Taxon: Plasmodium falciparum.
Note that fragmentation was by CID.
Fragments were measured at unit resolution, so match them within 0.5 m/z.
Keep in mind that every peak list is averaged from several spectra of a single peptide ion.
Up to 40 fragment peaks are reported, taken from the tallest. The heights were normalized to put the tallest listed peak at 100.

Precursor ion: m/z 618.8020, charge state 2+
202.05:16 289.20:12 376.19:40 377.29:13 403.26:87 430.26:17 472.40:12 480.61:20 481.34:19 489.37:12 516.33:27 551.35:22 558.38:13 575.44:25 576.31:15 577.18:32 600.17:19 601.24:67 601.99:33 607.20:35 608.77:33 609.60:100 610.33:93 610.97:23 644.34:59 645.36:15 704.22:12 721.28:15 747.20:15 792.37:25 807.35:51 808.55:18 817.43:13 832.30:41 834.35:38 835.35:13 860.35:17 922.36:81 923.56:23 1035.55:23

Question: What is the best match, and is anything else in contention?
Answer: SNIDYQINNR
Certainty: 99%
Other possibilities: none

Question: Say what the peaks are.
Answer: b2 (202.05), y2 (289.20), y3 (403.26), b4 (430.26), y4 (516.33), y9 2+ (575.44), p-H2O 2+ (609.60), y5 (644.34), y5 isotope (645.36), b6-NH3 (704.22), b6 (721.28), y6 (807.35), b7-NH3 (817.43), b7 (834.35), b7 isotope (835.35), y7 (922.36), y7 isotope (923.56), y8 (1035.55)

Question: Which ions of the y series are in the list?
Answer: y2, y3, y4, y5, y6, y7, y8 and y9.

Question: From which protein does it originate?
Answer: Guanylate cyclase alpha (GCalpha, Q8IHY1), residues 162 to 171.

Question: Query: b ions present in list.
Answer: b2, b4, b6 and b7.

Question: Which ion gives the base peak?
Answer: The identity of the m/z 609.60 peak is p-H2O 2+: the whole peptide after loss of water.